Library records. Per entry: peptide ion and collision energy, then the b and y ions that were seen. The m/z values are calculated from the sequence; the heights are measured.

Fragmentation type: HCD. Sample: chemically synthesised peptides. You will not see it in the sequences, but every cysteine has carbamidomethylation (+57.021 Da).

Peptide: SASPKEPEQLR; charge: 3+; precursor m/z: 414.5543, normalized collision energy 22
#1 159.0764  28 (b(2))
#2 175.1190  1 (y(1))
#3 208.6344  1 (y(3) 2+)
#4 246.1084  6 (b(3))
#5 288.2030  4 (y(2))
#6 300.6530  1 (b(6) 2+)
#7 321.6821  6 (y(5) 2+)
#8 349.1794  1 (b(7) 2+)
#9 386.2034  1 (y(6) 2+)
#10 416.2616  12 (y(3))
#11 450.2509  12 (y(7) 2+)
#12 498.7773  49 (y(8) 2+)
#13 542.2933  100 (y(9) 2+)
#14 545.3042  2 (y(4))
#15 577.8118  7 (y(10) 2+)
#16 600.2988  2 (b(6))
#17 642.3569  15 (y(5))
#18 697.3515  1 (b(7))
#19 771.3995  7 (y(6))
#20 826.3941  1 (b(8))
#21 899.4945  2 (y(7))

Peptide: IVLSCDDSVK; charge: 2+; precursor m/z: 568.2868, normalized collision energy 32
#1 147.1128  4 (y(1))
#2 213.1598  53 (b(2))
#3 246.1812  1 (y(2))
#4 326.2438  3 (b(3))
#5 333.2133  7 (y(3))
#6 362.1525  1 (y(6) 2+)
#7 405.6685  2 (y(7) 2+)
#8 413.2758  1 (b(4))
#9 448.2402  7 (y(4))
#10 462.2106  5 (y(8) 2+)
#11 511.7448  1 (y(9) 2+)
#12 563.2672  5 (y(5))
#13 723.2978  16 (y(6))
#14 810.3298  53 (y(7))
#15 923.4139  100 (y(8))
#16 1022.4823  13 (y(9))

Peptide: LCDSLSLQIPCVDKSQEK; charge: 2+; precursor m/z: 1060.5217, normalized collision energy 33
#1 147.1128  3 (y(1))
#2 274.1220  12 (b(2))
#3 276.1554  2 (y(2))
#4 389.1489  9 (b(3))
#5 404.2140  2 (y(3))
#6 476.1810  12 (b(4))
#7 491.2460  12 (y(4))
#8 589.2650  5 (b(5))
#9 602.3055  2 (y(10) 2+)
#10 619.3409  18 (y(5))
#11 676.2971  5 (b(6))
#12 734.3679  14 (y(6))
#13 789.3811  5 (b(7))
#14 833.4363  6 (y(7))
#15 866.4509  3 (y(15) 2+)
#16 917.4397  5 (b(8))
#17 993.4670  6 (y(8))
#18 1030.5238  4 (b(9))
#19 1090.5198  100 (y(9))
#20 1203.6038  20 (y(10))
#21 1331.6624  5 (y(11))
#22 1444.7465  9 (y(12))
#23 1531.7784  15 (y(13))

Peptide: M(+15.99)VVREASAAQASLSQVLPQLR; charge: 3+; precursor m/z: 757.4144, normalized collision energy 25
#1 175.1190  6 (y(1))
#2 247.1111  2 (b(2))
#3 257.1608  1 (y(4) 2+)
#4 288.2030  2 (y(2))
#5 346.1795  1 (b(3))
#6 395.1998  1 (b(7) 2+)
#7 416.2616  2 (y(3))
#8 427.2664  2 (y(7) 2+)
#9 430.7184  6 (b(8) 2+)
#10 466.2369  10 (b(9) 2+)
#11 470.7823  2 (y(8) 2+)
#12 513.3143  100 (y(4))
#13 530.2662  26 (b(10) 2+)
#14 565.7848  28 (b(11) 2+)
#15 609.3008  14 (b(12) 2+)
#16 626.3984  44 (y(5))
#17 631.3232  1 (b(5))
#18 665.8428  4 (b(13) 2+)
#19 702.3604  5 (b(6))
#20 709.3588  11 (b(14) 2+)
#21 725.4669  28 (y(6))
#22 773.3881  9 (b(15) 2+)
#23 789.3923  4 (b(7))
#24 822.9223  26 (b(16) 2+)
#25 853.5254  17 (y(7))
#26 860.4294  11 (b(8))
#27 879.4644  4 (b(17) 2+)
#28 931.4666  15 (b(9))
#29 940.5574  36 (y(8))
#30 1053.6415  5 (y(9))
#31 1059.5251  7 (b(10))
#32 1130.5623  7 (b(11))
#33 1140.6736  6 (y(10))
#34 1211.7107  3 (y(11))
#35 1217.5942  4 (b(12))
#36 1330.6783  4 (b(13))
#37 1417.7104  2 (b(14))

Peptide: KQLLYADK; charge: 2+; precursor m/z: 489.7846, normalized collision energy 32
#1 147.1128  100 (y(1))
#2 257.1608  9 (b(2))
#3 262.1397  39 (y(2))
#4 333.1768  27 (y(3))
#5 416.7318  7 (b(7) 2+)
#6 483.3289  8 (b(4))
#7 496.2402  38 (y(4))
#8 609.3243  18 (y(5))
#9 646.3923  9 (b(5))
#10 722.4083  65 (y(6))
#11 832.4564  20 (b(7))
#12 850.4669  47 (y(7))

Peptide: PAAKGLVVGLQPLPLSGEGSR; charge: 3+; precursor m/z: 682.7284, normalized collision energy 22
#1 169.0972  1 (b(2))
#2 240.1343  2 (b(3))
#3 319.1725  1 (y(3))
#4 353.1799  1 (y(7) 2+)
#5 368.2292  1 (b(4))
#6 368.7394  2 (b(8) 2+)
#7 397.2502  3 (b(9) 2+)
#8 401.7063  30 (y(8) 2+)
#9 453.7922  18 (b(10) 2+)
#10 458.2484  1 (y(9) 2+)
#11 505.2365  4 (y(5))
#12 506.7747  60 (y(10) 2+)
#13 517.8215  100 (b(11) 2+)
#14 538.3348  2 (b(6))
#15 566.3478  14 (b(12) 2+)
#16 570.8040  10 (y(11) 2+)
#17 592.2686  5 (y(6))
#18 622.8899  36 (b(13) 2+)
#19 627.3461  1 (y(12) 2+)
#20 637.4032  6 (b(7))
#21 655.8568  3 (y(13) 2+)
#22 705.3526  4 (y(7))
#23 736.4716  8 (b(8))
#24 793.4930  5 (b(9))
#25 802.4053  84 (y(8))
#26 906.5771  15 (b(10))
#27 915.4894  4 (y(9))
#28 1012.5422  80 (y(10))
#29 1034.6357  27 (b(11))
#30 1140.6007  2 (y(11))
#31 1244.7725  4 (b(13))

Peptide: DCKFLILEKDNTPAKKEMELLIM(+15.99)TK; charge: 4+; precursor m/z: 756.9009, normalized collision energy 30
#1 147.1128  100 (y(1))
#2 248.1605  30 (y(2))
#3 276.0649  75 (b(2))
#4 395.1959  43 (y(3))
#5 404.1598  21 (b(3))
#6 508.2799  47 (y(4))
#7 551.2283  42 (b(4))
#8 621.3640  25 (y(5))
#9 626.3380  35 (y(10) 2+)
#10 631.8261  20 (b(10) 2+)
#11 634.6766  28 (b(16) 3+)
#12 664.3123  49 (b(5))
#13 734.4481  35 (y(6))
#14 774.4304  64 (y(13) 2+)
#15 777.3964  26 (b(6))
#16 787.7638  21 (y(20) 3+)
#17 825.4585  31 (y(21) 3+)
#18 874.4813  36 (y(22) 3+)
#19 890.4804  34 (b(7))
#20 939.4892  29 (y(16) 2+)
#21 1123.5737  24 (y(9))

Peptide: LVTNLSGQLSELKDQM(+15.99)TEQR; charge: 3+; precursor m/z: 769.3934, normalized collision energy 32
#1 175.1190  15 (y(1))
#2 213.1598  84 (b(2))
#3 303.1775  31 (y(2))
#4 314.2074  15 (b(3))
#5 428.2504  13 (b(4))
#6 432.2201  8 (y(3))
#7 526.2455  6 (y(8) 2+)
#8 533.2678  14 (y(4))
#9 541.3344  12 (b(5))
#10 582.7875  10 (y(9) 2+)
#11 647.3088  4 (y(10) 2+)
#12 680.3032  10 (y(5))
#13 685.3879  4 (b(7))
#14 690.8248  22 (y(11) 2+)
#15 747.3669  20 (y(12) 2+)
#16 808.3618  27 (y(6))
#17 811.3961  9 (y(13) 2+)
#18 839.9069  49 (y(14) 2+)
#19 883.4229  100 (y(15) 2+)
#20 923.3887  32 (y(7))
#21 939.9649  29 (y(16) 2+)
#22 996.9864  19 (y(17) 2+)
#23 1047.5103  60 (y(18) 2+)
#24 1051.4836  20 (y(8))
#25 1097.0444  4 (y(19) 2+)
#26 1164.5677  12 (y(9))
#27 1293.6104  7 (y(10))
#28 1380.6423  16 (y(11))
#29 1493.7264  6 (y(12))
#30 1678.8065  2 (y(14))
#31 1765.8385  2 (y(15))

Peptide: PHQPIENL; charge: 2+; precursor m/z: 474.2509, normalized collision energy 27
#1 132.1019  45 (y(1))
#2 230.6188  3 (b(4) 2+)
#3 235.1190  66 (b(2))
#4 246.1448  65 (y(2))
#5 287.1608  14 (b(5) 2+)
#6 351.6821  25 (b(6) 2+)
#7 363.1775  96 (b(3))
#8 375.1874  14 (y(3))
#9 408.7036  42 (b(7) 2+)
#10 460.2303  8 (b(4))
#11 573.3143  72 (b(5))
#12 585.3243  23 (y(5))
#13 702.3569  100 (b(6))
#14 713.3828  5 (y(6))
#15 816.3999  72 (b(7))

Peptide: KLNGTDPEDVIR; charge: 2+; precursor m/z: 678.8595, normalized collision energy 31
#1 175.1190  14 (y(1))
#2 242.1863  14 (b(2))
#3 288.2030  3 (y(2))
#4 356.2292  9 (b(3))
#5 387.2714  21 (y(3))
#6 502.2984  4 (y(4))
#7 514.2984  4 (b(5))
#8 629.3253  39 (b(6))
#9 728.3937  100 (y(6))
#10 843.4207  14 (y(7))
#11 944.4683  6 (y(8))
#12 970.4476  9 (b(9))
#13 1001.4898  24 (y(9))
#14 1069.5160  4 (b(10))
#15 1115.5327  49 (y(10))
#16 1228.6168  23 (y(11))

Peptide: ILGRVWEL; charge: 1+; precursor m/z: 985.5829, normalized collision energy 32
#1 227.1754  11 (b(2))
#2 440.2980  30 (b(4))
#3 539.3664  7 (b(5))
#4 702.3933  4 (y(5))
#5 725.4457  9 (b(6))
#6 854.4883  26 (b(7))
#7 872.4988  100 (y(7))

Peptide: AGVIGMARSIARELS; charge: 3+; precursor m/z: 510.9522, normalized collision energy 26
#1 106.0499  1 (y(1))
#2 129.0659  2 (b(2))
#3 219.1339  1 (y(2))
#4 228.1343  16 (b(3))
#5 341.2183  3 (b(4))
#6 398.2398  1 (b(5))
#7 466.2696  1 (y(8) 2+)
#8 501.7882  3 (y(9) 2+)
#9 567.3084  7 (y(10) 2+)
#10 575.3148  2 (y(5))
#11 595.8192  100 (y(11) 2+)
#12 652.3612  84 (y(12) 2+)
#13 656.8613  1 (b(13) 2+)
#14 688.3988  1 (y(6))
#15 701.8954  9 (y(13) 2+)
#16 713.4034  1 (b(14) 2+)
#17 730.4061  16 (y(14) 2+)
#18 775.4308  1 (y(7))

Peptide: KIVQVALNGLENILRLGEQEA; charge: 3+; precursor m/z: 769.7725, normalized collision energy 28
#1 219.0975  22 (y(2))
#2 242.1863  17 (b(2))
#3 347.1561  25 (y(3))
#4 462.2873  47 (b(9) 2+)
#5 469.3133  23 (b(4))
#6 518.8293  17 (b(10) 2+)
#7 568.3817  54 (b(5))
#8 583.3506  31 (b(11) 2+)
#9 640.3721  46 (b(12) 2+)
#10 646.3043  40 (y(6))
#11 696.9141  79 (b(13) 2+)
#12 802.4053  65 (y(7))
#13 831.5067  100 (b(15) 2+)
#14 888.0487  50 (b(16) 2+)
#15 915.4894  100 (y(8))
#16 916.5594  69 (b(17) 2+)
#17 923.5673  41 (b(9))
#18 981.0807  60 (b(18) 2+)
#19 1028.5735  22 (y(9))
#20 1045.1100  55 (b(19) 2+)
#21 1142.6165  51 (y(10))

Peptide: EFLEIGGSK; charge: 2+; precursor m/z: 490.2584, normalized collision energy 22
#1 147.1128  2 (y(1))
#2 234.1448  3 (y(2))
#3 277.1183  19 (b(2))
#4 291.1663  7 (y(3))
#5 295.6609  1 (y(6) 2+)
#6 348.1878  100 (y(4))
#7 352.2029  48 (y(7) 2+)
#8 390.2024  3 (b(3))
#9 425.7371  5 (y(8) 2+)
#10 461.2718  86 (y(5))
#11 519.2449  2 (b(4))
#12 590.3144  74 (y(6))
#13 632.3290  1 (b(5))
#14 689.3505  1 (b(6))
#15 703.3985  44 (y(7))
#16 850.4669  2 (y(8))